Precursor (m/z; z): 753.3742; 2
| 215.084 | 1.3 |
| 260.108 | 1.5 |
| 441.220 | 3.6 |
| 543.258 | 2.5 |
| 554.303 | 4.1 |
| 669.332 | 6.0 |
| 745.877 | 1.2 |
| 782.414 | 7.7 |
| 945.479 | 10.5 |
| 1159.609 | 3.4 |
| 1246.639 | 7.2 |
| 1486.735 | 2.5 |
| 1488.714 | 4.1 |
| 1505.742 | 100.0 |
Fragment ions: 441.220 (y(3) +HER); 554.303 (y(4) +I); 669.332 (y(5) +D); 782.414 (y(6) +L); 945.479 (y(7) +Y); 1159.609 (y(8) +K(hib)); 1246.639 (y(9) +S); 260.108 (b(2) +C(cam)V); 543.258 (b(4)-H2O); 1505.742 (p)
Top candidate: C(cam)VSK(hib)YLDIHER, 0.90
Modified residues: carbamidomethylation on C1 and hydroxyisobutyrylation on K4
Chemical formula: C65H104N18O21S
Error: -0.4 ppm
Explained intensity: 94%
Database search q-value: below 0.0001
Protein: Mitochondrial import inner membrane translocase subunit Tim10 (Timm10, P62073)
Protein's organism: Mus musculus
Observed mass: 1504.734 Da

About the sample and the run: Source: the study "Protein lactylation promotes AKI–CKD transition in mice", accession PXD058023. Sample from Mus musculus. Sample details: material: kidney. Protein digestion was performed with trypsin. The spectra were recorded on timsTOF Pro. Where isotope peaks gave a fragment's charge, it was converted to its singly charged m/z.